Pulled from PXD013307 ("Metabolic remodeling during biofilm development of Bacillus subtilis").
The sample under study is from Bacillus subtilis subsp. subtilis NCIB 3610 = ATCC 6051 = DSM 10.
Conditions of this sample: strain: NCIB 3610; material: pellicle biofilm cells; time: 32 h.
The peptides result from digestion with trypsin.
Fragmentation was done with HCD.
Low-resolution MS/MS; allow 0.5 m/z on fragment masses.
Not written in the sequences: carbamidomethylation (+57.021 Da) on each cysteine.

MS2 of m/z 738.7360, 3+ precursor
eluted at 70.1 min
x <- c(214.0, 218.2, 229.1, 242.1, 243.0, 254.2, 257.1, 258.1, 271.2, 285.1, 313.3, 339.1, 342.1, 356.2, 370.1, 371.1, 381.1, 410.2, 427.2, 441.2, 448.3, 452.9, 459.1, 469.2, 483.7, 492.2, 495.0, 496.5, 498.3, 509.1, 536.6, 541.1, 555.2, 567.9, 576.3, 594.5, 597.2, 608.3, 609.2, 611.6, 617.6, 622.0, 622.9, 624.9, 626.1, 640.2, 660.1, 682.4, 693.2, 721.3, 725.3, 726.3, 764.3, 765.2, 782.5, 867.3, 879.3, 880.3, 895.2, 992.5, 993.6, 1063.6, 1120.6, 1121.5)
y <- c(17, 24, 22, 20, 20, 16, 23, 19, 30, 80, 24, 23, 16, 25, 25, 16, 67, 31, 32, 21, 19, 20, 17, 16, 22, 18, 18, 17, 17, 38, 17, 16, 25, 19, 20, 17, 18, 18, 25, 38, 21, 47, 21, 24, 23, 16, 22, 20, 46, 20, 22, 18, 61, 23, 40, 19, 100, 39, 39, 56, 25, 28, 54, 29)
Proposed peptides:
1) NGIAAQAVGIAQGALDAALQYAK (0.99)
Modifications: none
Chemical formula: C97H160N28O31
Precursor error: +2.6 ppm
Share of listed intensity explained: 59%
Protein match: Acyl-CoA dehydrogenase (acdA, P45867)
Position in protein: 244-266
Precursor neutral mass: 2213.186 Da
Order not fixed by the main ion series: N1-I3, A7-V8, I10-A11, A18-L19, A22-K23
Fragment ions:
y2 218.2
y3 381.1
y4 509.1
y6 693.2
y7 764.3
y8 879.3
y9 992.5
y10 1063.6
y11 1120.6
y12++ 624.9
b3 285.1
b4 356.2
b5 427.2
b6 555.2
b8 725.3
b9 782.5
b11++ 483.7
b13++ 576.3
b14++ 611.6
y4-NH3 492.2
b4-NH3 339.1
b5-NH3 410.2
b7-H2O 608.3
b7-NH3 609.2
a3 257.1
y7 iso1 765.2
y8 iso1 880.3
y9 iso1 993.6
y11 iso1 1121.5